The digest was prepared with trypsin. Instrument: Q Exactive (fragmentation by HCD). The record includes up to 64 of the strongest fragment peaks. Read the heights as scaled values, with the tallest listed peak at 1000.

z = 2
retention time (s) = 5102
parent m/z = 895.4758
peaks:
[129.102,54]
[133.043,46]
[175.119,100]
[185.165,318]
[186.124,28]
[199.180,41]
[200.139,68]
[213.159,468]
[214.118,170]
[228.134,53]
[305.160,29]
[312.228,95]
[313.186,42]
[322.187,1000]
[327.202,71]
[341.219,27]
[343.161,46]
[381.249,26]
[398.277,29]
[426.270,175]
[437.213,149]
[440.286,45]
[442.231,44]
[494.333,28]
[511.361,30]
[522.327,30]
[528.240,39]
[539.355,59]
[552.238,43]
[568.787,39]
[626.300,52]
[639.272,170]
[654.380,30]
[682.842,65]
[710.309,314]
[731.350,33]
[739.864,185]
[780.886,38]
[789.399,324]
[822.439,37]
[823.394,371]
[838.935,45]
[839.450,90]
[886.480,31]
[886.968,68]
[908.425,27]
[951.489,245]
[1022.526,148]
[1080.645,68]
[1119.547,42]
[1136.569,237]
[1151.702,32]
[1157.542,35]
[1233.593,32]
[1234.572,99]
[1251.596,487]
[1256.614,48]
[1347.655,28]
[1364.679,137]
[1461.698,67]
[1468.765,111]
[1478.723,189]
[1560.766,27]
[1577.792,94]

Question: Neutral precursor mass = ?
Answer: 1788.937 Da. Working: subtract the proton mass 1.00728 from the m/z, then multiply by 2.

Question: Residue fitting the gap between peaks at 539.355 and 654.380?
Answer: Gap 115.025: aspartate (D), residue mass 115.027.

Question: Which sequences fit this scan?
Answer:
- LVVNIDNAKLASDDFR (0.99)

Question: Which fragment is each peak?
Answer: 322.187 y2 | 1251.596 y11 | 213.159 b2 | 823.394 y7 | 789.399 y14++ | 185.165 a2 | 710.309 y6 | 951.489 y8 | 1136.569 y10 | 1478.723 y13 | 739.864 y13++ | 426.270 b4 | 214.118 internal VN | 639.272 y5 | 437.213 y3 | 1022.526 y9 | 1364.679 y12 | 1468.765 b14 | 175.119 y1 | 1234.572 y11-NH3 | 312.228 b3 | 1577.792 y14 | 327.202 internal VNI | 1080.645 b10 | 200.139 internal AK | 886.968 precursor-NH3++ | 1461.698 y13-NH3 | 682.842 y12++ | 539.355 b5 | 228.134 internal NI | 626.300 y11++ | 343.161 internal NID | 838.935 y15++ | 442.231 internal VNID | 552.238 y4 | 1119.547 y10-NH3 | 313.186 internal VVN | 568.787 y10++ | 780.886 y14-NH3++ | 822.439 b8-NH3 | 731.350 y13-NH3++ | 1233.593 y11-H2O | 654.380 b6 | 511.361 a5 | 522.327 b5-NH3 | 398.277 a4 | 305.160 y2-NH3 | 186.124 internal VN-CO | 1347.655 y12-NH3 | 1560.766 y14-NH3

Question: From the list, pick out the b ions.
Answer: b2, b3, b4, b5, b6, b10 and b14.

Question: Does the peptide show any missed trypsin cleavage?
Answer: The enzyme failed to cut after K9, giving a count of 1.

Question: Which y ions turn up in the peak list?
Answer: y1, y2, y3, y4, y5, y6, y7, y8, y9, y10, y11, y12, y13, y14 and y15.